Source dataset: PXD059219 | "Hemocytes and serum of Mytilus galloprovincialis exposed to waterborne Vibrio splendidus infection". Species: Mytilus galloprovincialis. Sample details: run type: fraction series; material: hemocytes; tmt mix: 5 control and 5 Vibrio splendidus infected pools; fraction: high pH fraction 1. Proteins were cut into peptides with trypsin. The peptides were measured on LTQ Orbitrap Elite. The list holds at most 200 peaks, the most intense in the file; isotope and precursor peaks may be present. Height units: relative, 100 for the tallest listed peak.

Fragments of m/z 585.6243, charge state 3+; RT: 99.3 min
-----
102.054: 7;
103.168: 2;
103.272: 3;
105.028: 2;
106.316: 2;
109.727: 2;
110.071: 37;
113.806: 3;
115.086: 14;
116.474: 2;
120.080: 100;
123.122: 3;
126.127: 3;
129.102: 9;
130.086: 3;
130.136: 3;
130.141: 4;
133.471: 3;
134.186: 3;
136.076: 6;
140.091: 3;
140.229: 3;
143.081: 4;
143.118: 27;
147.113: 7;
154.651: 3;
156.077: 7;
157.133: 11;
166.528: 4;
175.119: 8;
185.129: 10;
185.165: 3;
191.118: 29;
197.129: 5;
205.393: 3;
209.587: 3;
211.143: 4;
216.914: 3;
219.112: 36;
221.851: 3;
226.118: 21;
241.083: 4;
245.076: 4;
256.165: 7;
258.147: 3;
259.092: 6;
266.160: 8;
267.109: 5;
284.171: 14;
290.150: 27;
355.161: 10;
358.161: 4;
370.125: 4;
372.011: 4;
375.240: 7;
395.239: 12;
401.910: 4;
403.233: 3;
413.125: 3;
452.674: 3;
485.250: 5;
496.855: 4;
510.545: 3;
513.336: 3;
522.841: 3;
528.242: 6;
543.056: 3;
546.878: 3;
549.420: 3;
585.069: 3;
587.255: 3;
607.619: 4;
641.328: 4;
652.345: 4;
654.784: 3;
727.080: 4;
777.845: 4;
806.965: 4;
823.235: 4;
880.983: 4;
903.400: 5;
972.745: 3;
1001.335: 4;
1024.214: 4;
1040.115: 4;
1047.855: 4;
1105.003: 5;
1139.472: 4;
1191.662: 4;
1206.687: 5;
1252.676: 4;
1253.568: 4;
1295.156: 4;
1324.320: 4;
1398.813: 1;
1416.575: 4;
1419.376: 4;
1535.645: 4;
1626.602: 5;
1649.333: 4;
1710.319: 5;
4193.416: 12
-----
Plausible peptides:
1. FAALVPQEEELDEHK	0.99
Molecular formula: C78H119N19O27; Calculated monoisotopic mass: 1753.8523 Da; Intensity explained: 46%; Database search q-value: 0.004; Order not fixed by the main ion series: F1-A2, P6-E10, D12-E13
Identified fragments:
102.054 → imm E
110.071 → imm H
120.080 → imm F
129.102 → y1-H2O
130.086 → y1-NH3
147.113 → y1
191.118 → a2
219.112 → b2
256.165 → internal AAL
266.160 → y2-H2O
284.171 → y2
290.150 → b3
355.161 → internal PQE
358.161 → internal ELD
375.240 → a4
403.233 → b4
528.242 → y4
641.328 → y5
1139.472 → y9-NH3
1253.568 → y10